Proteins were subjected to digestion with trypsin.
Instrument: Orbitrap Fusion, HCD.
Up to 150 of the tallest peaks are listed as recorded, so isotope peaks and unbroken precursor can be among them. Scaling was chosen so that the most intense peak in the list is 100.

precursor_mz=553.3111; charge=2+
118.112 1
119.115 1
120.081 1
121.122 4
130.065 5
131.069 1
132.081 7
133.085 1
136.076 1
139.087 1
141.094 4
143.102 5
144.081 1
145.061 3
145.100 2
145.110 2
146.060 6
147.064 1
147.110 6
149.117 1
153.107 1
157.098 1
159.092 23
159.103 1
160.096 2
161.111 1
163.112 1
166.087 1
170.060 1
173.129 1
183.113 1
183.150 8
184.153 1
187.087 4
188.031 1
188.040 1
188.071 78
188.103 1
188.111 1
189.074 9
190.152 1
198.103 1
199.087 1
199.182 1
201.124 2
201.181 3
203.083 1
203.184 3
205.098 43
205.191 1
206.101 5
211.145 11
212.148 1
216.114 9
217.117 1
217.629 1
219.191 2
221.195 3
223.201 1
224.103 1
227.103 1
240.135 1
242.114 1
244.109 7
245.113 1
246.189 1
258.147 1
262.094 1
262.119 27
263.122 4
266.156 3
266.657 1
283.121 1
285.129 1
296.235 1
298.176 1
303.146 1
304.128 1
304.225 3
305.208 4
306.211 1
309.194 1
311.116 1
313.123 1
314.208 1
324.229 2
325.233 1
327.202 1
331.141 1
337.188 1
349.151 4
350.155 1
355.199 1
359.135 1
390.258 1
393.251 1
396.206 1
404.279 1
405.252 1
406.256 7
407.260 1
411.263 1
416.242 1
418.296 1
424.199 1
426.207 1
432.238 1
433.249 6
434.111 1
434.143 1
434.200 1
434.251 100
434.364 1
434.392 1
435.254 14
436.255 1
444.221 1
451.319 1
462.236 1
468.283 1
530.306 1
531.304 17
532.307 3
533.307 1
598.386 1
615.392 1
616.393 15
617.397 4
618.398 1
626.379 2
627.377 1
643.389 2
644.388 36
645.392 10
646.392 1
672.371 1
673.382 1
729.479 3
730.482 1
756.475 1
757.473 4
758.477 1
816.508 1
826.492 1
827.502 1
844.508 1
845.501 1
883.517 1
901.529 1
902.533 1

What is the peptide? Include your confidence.
(+304.21)-EPLISGW
Est. probability: 0.99
Competing matches: none

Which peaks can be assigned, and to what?
| m/z | ion |
|---|---|
| 118.112 | tag reporter |
| 119.115 | tag reporter |
| 121.122 | tag reporter |
| 145.061 | int SG |
| 159.092 | W immonium |
| 160.096 | W immonium M+1 |
| 173.129 | int IS-CO |
| 183.113 | int IS-H2O |
| 183.150 | int PL-CO |
| 184.153 | int PL-CO M+1 |
| 187.087 | y1-H2O |
| 201.124 | int IS |
| 205.098 | y1 |
| 206.101 | y1 M+1 |
| 211.145 | int PL |
| 212.148 | int PL M+1 |
| 244.109 | y2-H2O |
| 245.113 | y2-H2O M+1 |
| 262.119 | y2 |
| 263.122 | y2 M+1 |
| 314.208 | int LIS |
| 324.229 | int PLI |
| 325.233 | int PLI M+1 |
| 331.141 | y3-H2O |
| 349.151 | y3 |
| 350.155 | y3 M+1 |
| 406.256 | a1 |
| 407.260 | a1 M+1 |
| 411.263 | int PLIS |
| 434.251 | b1 |
| 435.254 | b1 M+1 |
| 436.255 | b1 M+2 |
| 444.221 | y4-H2O |
| 462.236 | y4 |
| 468.283 | int PLISG |
| 531.304 | b2 |
| 532.307 | b2 M+1 |
| 533.307 | b2 M+2 |
| 616.393 | a3 |
| 617.397 | a3 M+1 |
| 618.398 | a3 M+2 |
| 626.379 | b3-H2O |
| 627.377 | b3-H2O M+1 |
| 644.388 | b3 |
| 645.392 | b3 M+1 |
| 646.392 | b3 M+2 |
| 672.371 | y6 |
| 729.479 | a4 |
| 730.482 | a4 M+1 |
| 757.473 | b4 |
| 758.477 | b4 M+1 |
| 816.508 | a5 |
| 826.492 | b5-H2O |
| 827.502 | b5-H2O M+1 |
| 844.508 | b5 |
| 883.517 | b6-H2O |
| 901.529 | b6 |
| 902.533 | b6 M+1 |

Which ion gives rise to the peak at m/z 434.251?
What appears at m/z 434.251 is b1, namely the first residue (E), charge 1+.

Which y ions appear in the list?
y1, y2, y3, y4 and y6.

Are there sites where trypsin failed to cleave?
Count: 0.

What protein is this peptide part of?
Sarcoplasmic/endoplasmic reticulum calcium ATPase 2 (ATP2A2, P11607), residues 825 to 831; number of other genes with the same peptide: 9.